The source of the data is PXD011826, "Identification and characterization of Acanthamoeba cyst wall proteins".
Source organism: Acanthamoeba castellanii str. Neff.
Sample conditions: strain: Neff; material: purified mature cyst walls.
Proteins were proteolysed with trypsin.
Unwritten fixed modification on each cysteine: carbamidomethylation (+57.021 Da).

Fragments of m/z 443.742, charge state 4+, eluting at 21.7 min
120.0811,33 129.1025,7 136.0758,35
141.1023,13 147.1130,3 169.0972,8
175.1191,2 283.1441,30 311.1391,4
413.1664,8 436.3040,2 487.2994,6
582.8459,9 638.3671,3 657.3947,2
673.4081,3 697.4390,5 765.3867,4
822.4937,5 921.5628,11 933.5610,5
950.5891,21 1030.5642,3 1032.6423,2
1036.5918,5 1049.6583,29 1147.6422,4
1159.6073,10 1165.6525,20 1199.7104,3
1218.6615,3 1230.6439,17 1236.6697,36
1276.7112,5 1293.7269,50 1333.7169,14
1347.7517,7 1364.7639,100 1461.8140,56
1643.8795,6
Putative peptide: FYPAEDVPRPIPSRK - 99%
Chemical formula: C82H126N22O22
Monoisotopic mass: 1770.9417 Da
Explained intensity: 73%
Backbone bonds with an ion: 9 of 14
Source protein: Large ribosomal subunit protein eL6 (ACA1_369520, L8GY75)
Position in protein: 73-87
Observed mass: 1770.939 Da
Order not fixed by the main ion series: F1-Y2, P8-R9, P10-I11, P12-R14
Matched peaks:
120.0811,immonium F
129.1025,y1-H2O
136.0758,immonium Y
141.1023,int. PA-CO
147.1130,y1
169.0972,int. PA
283.1441,a2
311.1391,b2
413.1664,int. PAED
487.2994,y4
582.8459,y10^2+
638.3671,y11-H2O^2+
697.4390,y6
933.5610,y8-NH3
950.5891,y8
1049.6583,y9
1276.7112,y11-NH3
1293.7269,y11
1364.7639,y12
1461.8140,y13